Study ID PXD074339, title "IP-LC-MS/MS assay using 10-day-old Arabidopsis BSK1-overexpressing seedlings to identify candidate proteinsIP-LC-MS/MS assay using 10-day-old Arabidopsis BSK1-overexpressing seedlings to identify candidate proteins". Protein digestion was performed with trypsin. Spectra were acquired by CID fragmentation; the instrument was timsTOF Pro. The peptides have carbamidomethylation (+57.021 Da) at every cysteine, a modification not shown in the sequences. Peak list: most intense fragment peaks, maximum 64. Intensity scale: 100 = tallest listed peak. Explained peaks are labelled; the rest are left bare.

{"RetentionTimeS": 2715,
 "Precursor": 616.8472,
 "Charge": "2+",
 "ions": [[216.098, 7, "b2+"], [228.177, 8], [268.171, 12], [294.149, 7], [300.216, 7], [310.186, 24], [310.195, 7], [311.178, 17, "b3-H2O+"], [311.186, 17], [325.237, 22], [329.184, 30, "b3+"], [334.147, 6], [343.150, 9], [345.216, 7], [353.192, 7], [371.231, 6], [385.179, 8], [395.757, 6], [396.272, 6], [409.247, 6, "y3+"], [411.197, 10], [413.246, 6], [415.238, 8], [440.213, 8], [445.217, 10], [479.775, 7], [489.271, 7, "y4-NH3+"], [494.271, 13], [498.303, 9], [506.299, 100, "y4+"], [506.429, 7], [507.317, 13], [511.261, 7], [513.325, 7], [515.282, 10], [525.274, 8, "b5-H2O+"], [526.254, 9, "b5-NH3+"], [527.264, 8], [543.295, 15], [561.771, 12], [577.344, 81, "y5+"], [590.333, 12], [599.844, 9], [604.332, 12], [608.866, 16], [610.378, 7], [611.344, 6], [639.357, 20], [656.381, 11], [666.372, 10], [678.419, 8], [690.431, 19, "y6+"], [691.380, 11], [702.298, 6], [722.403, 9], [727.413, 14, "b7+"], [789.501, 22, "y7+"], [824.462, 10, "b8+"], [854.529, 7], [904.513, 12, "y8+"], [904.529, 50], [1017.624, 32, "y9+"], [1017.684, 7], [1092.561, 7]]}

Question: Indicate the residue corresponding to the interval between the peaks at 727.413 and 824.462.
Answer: Difference 97.049, in line with proline (P) (residue mass 97.053).

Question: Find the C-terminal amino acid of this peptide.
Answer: Y (tyrosine).

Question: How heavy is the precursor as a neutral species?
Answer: In daltons, 1231.680, from (m/z − 1.00728) × 2.

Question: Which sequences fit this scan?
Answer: SQLDVLAPVKY
Estimated confidence: 99%

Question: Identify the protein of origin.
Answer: Large ribosomal subunit protein uL13z (RPL13AA, Q9SFU1), residues 196 to 206 (shared; other genes: 5).

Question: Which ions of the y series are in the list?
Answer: y3, y4, y5, y6, y7, y8 and y9.

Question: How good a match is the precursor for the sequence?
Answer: That is an error of -1.1 ppm, since the calculated m/z is 616.8479.

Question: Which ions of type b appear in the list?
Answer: b2, b3, b7 and b8.